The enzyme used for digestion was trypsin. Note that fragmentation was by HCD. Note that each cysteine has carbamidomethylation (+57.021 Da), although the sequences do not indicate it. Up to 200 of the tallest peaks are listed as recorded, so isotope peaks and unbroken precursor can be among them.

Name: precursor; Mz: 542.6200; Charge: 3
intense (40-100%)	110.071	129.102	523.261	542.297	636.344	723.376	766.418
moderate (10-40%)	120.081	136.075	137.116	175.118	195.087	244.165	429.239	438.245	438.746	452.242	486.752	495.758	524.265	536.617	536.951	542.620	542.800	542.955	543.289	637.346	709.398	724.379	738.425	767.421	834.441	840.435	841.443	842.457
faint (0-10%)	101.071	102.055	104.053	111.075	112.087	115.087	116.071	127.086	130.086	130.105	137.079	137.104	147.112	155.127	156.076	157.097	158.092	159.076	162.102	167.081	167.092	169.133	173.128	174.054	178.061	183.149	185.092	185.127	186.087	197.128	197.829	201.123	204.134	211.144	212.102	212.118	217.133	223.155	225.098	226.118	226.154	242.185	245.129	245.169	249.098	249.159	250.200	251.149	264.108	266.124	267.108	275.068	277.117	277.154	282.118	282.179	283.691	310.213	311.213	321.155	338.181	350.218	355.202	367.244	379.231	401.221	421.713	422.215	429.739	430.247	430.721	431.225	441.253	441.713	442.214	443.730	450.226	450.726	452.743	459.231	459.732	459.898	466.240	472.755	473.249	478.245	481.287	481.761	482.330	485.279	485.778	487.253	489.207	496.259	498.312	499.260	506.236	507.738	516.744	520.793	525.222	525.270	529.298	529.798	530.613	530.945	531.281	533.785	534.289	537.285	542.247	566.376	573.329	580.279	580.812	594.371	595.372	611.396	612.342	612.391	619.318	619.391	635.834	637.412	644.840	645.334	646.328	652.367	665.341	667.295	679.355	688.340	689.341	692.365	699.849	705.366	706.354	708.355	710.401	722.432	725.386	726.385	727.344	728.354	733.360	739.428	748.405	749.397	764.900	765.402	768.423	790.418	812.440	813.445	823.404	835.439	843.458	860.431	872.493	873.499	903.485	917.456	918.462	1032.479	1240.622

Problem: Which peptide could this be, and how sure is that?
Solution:
1. PIRNLN[Deamidated]GHSIGQYR	secure

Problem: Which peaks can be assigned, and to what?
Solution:
ion	m/z
y1 +R	175.118
y2 +Y	338.181
y3 +Q	466.240
y4 +G	523.261
y5 +I	636.344
y6 +S	723.376
y7 +H	860.431
y7^2+	430.721
y8 +G	917.456
y8^2+	459.231
y9 +N[Deamidated]	1032.479
y9^2+	516.744
y12^2+ +RNL	708.355
y13^2+ +I	764.900
b2 +PI	211.144
b3 +R	367.244
b4 +N	481.287
b5 +L	594.371
b6 +N[Deamidated]	709.398
b6^2+	355.202
b7 +G	766.418
b8 +H	903.485
b8^2+	452.242
b9^2+ +S	495.758
b11^2+ +IG	580.812
b12^2+ +Q	644.840
y1-17	158.092
y2-17	321.155
y4-17	506.236
y5-17	619.318
y6-18	705.366
y6-17	706.354
y7-18^2+	421.713
y8-18^2+	450.226
y9-18^2+	507.738
y12-17^2+	699.849
b3-17	350.218
b6-17	692.365
b7-18	748.405
b7-17	749.397
b8-17^2+	443.730
b9-18^2+	486.752
b12-18^2+	635.834
a2	183.149
a5	566.376
a7	738.425
prec-18^3+	536.617
prec^3+	542.620
internal GH-28	167.092
internal SI-28	173.128
internal GQ	186.087
internal GH	195.087
internal SI	201.123
internal HS	225.098
internal GHS-18	264.108
internal GHS	282.118
internal RNLN[Deamidated]	499.260
Q immonium	101.071
H immonium	110.071
R-17 immonium	112.087
Y immonium	136.075
H immonium 13C	111.075
Y immonium 13C	137.079
y7-18^2+ 13C	422.215
y7^2+ 13C	431.225
y8-18^2+ 13C	450.726
b8^2+ 13C	452.743
y8^2+ 13C	459.732
b9-18^2+ 13C	487.253
b9^2+ 13C	496.259
y4 13C	524.265
y4 13C2	525.270
prec-18^3+ 13C	536.951
prec-18^3+ 13C2	537.285
prec^3+ 13C	542.955
prec^3+ 13C2	543.289
b5 13C	595.372
y5 13C	637.346
b6 13C	710.401
y6 13C	724.379
y6 13C2	725.386
y6 13C3	726.385
a7 13C	739.428
y13^2+ 13C	765.402
b7 13C	767.421
b7 13C2	768.423
y8 13C	918.462

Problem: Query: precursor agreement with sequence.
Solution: Against the calculated m/z of 542.6217, the error is -3.2 ppm.

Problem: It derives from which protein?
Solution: Methionine aminopeptidase 2 (METAP2, P50579), residues 324 to 337.

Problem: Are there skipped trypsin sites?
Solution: Missed sites: 1, after R3.

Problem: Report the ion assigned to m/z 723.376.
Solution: The peak at m/z 723.376 is the ion y6, which here means the last 6 residues (SIGQYR), charge 1+.